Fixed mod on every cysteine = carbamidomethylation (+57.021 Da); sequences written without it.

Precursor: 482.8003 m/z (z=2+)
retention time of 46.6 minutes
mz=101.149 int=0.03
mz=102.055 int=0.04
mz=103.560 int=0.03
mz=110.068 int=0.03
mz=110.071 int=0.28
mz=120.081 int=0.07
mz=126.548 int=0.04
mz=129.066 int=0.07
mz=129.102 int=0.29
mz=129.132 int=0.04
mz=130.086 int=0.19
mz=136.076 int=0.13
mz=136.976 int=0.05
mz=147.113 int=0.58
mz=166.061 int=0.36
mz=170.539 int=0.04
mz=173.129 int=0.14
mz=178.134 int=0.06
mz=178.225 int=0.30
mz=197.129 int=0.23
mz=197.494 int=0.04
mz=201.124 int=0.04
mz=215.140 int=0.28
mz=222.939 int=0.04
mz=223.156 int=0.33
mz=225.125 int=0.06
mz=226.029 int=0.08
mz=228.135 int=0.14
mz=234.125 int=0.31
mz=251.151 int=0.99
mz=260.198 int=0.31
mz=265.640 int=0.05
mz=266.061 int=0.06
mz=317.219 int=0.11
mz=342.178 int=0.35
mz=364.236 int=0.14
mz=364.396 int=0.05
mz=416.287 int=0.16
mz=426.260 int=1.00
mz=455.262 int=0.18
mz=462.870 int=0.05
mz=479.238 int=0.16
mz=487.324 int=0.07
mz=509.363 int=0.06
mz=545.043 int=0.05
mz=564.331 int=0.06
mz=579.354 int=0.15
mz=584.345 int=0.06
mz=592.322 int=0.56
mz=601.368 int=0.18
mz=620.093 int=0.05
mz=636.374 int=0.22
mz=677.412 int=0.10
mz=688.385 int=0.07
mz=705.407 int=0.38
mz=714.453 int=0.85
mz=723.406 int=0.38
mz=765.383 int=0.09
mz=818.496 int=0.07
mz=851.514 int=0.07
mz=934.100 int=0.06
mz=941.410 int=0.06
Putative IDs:
1. LHLNNILK, probability 50%
2. LHINNLIK, probability 50%
Precursor neutral mass: 963.586 Da
Assigned peaks for the leading candidate: 147.113 y1+, 260.198 y2+, 487.324 y4+, 601.368 y5+, 714.453 y6+, 851.514 y7+, 426.260 y7++, 251.151 b2+, 364.236 b3+, 592.322 b5+, 705.407 b6+, 818.496 b7+, 129.102 y1-H2O+, 130.086 y1-NH3+, 584.345 y5-NH3+, 688.385 b6-NH3+, 223.156 a2+, 564.331 a5+, 677.412 a6+, 228.135 LN internal, 342.178 LNN internal, 455.262 LNNI internal, 479.238 HLNN internal, 110.071 immonium H

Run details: Sample species: Plasmodium berghei ANKA. The sample: strain: ANKA. Proteins were proteolysed with trypsin. The spectra were recorded on Orbitrap Fusion Lumos.